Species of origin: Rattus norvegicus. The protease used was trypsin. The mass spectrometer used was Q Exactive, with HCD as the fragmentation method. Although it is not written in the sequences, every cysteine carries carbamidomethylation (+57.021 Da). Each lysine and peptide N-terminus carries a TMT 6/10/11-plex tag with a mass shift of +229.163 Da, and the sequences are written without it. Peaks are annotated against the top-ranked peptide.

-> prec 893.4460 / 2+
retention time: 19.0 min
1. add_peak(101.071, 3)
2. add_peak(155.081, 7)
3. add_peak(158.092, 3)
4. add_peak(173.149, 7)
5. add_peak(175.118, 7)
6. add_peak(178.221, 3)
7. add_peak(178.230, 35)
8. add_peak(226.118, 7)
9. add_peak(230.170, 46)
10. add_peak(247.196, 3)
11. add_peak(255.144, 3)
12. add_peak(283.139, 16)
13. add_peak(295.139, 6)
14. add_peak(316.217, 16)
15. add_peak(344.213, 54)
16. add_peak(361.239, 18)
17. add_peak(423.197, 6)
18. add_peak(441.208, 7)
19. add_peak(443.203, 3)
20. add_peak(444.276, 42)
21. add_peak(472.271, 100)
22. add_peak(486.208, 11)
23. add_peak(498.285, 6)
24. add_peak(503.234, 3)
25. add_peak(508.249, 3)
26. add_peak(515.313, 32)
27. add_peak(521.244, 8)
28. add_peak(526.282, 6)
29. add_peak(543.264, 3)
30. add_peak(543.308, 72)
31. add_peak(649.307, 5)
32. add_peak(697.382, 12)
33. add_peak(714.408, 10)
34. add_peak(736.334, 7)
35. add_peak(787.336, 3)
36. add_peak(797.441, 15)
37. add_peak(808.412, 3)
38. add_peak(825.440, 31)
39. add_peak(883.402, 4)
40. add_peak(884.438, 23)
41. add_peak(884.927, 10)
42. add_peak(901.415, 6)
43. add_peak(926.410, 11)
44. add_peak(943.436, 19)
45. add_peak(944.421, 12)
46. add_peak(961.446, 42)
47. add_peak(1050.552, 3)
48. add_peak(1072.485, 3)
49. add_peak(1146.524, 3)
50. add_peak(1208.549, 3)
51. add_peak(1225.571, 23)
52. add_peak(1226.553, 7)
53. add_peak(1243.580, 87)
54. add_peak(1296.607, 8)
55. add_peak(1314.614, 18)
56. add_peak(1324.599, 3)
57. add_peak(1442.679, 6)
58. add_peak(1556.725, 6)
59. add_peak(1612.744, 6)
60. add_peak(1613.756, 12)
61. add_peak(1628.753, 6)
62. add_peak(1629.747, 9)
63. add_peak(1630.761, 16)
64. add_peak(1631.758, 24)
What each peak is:
y1: 175.118
y4: 521.244
y5: 649.307
y6: 736.334
y9: 961.446
y11: 1146.524
y12: 1243.580
y13: 1314.614
y14: 1442.679
b1: 344.213
b2: 472.271
b3: 543.308
b5: 697.382
b6: 825.440
b9: 1050.552
y1-NH3: 158.092
y4-H2O: 503.234
y9-H2O: 943.436
y9-NH3: 944.421
y10-NH3: 1072.485
y12-H2O: 1225.571
y12-NH3: 1226.553
y13-H2O: 1296.607
b3-NH3: 526.282
b6-NH3: 808.412
a1: 316.217
a2: 444.276
a3: 515.313
a6: 797.441
prec-H2O++: 884.438
prec-NH3++: 884.927
internal PG: 155.081
internal QP: 226.118
internal PGQ: 283.139
internal PGASQ: 441.208
internal PGQPGA: 508.249
Imm-Q: 101.071
intact tag: 230.170
Proposed peptide: NQAPGQPGASQW(ox)GSR
P(correct): 0.70
Alternative assignments: another sequence or form [0.30]
Precursor neutral mass: 1784.877 Da